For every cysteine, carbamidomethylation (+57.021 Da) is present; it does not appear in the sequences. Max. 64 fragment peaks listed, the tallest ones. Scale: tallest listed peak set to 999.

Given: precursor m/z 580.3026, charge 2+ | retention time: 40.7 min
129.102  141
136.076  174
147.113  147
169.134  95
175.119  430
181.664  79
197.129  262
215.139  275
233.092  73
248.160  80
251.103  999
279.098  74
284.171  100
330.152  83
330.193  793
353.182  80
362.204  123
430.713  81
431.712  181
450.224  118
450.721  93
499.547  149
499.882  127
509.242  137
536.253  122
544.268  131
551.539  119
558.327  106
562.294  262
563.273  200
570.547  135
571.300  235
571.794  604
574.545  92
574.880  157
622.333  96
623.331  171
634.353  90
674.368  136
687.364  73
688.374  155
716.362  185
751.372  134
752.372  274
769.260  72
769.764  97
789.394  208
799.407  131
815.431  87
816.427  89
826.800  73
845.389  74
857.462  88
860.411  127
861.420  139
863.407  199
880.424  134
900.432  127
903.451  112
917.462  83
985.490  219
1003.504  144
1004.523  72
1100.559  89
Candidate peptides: {"RGWAQSVAER": "60%"}
Observed mass: 1158.591 Da
Marked peaks: 571.794 -> precursor-NH3(2+) | 175.119 -> y1 | 571.300 -> precursor-H2O(2+) | 985.490 -> b9 | 1003.504 -> y9 | 544.268 -> y5-NH3

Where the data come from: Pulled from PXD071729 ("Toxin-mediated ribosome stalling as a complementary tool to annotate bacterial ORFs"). The sample was taken from Mycobacterium tuberculosis H37Rv. Peptides were generated by digestion with trypsin. Acquisition was done on Orbitrap Eclipse.